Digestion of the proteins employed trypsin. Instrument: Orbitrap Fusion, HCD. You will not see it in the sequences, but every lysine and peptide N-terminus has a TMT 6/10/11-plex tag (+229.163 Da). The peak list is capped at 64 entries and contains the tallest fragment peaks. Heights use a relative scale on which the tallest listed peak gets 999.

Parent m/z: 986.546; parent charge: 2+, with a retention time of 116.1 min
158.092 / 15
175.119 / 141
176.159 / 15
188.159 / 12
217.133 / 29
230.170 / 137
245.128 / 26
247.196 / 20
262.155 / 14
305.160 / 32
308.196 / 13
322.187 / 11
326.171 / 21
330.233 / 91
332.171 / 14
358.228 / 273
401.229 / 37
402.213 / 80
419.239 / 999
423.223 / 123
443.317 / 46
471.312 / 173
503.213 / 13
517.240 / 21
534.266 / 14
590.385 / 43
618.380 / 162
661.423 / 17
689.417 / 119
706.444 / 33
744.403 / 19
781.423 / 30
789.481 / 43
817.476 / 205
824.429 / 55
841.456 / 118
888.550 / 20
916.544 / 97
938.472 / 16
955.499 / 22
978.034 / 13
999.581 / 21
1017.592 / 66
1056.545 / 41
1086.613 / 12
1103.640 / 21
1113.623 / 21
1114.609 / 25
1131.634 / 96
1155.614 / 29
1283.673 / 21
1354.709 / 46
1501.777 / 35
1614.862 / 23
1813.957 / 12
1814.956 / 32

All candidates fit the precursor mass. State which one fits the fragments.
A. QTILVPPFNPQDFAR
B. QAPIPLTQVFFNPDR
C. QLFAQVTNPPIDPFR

C
Series b and y, matched ions: 3 for A, 3 for B and 21 for C.

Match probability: 99%
Assignments: y1-NH3+ at 158.09 | y1+ at 175.12 | int. PF-CO at 217.13 | whole tag at 230.17 | int. PF at 245.13 | y2-NH3+ at 305.16 | int. PPI at 308.20 | y2+ at 322.19 | int. PID at 326.17 | a1+ at 330.23 | b1+ at 358.23 | y3-H2O+ at 401.23 | y3-NH3+ at 402.21 | y3+ at 419.24 | int. PPID at 423.22 | a2+ at 443.32 | b2+ at 471.31 | y4-NH3+ at 517.24 | y4+ at 534.27 | a3+ at 590.39 | b3+ at 618.38 | a4+ at 661.42 | b4+ at 689.42 | y6+ at 744.40 | a5+ at 789.48 | b5+ at 817.48 | y7-NH3+ at 824.43 | y7+ at 841.46 | a6+ at 888.55 | b6+ at 916.54 | y8-NH3+ at 938.47 | y8+ at 955.50 | parent-NH3++ at 978.03 | b7-H2O+ at 999.58 | b7+ at 1017.59 | y9+ at 1056.55 | a8+ at 1103.64 | b8-H2O+ at 1113.62 | b8-NH3+ at 1114.61 | b8+ at 1131.63 | y10+ at 1155.61 | y11+ at 1283.67 | y12+ at 1354.71 | y13+ at 1501.78 | y14+ at 1614.86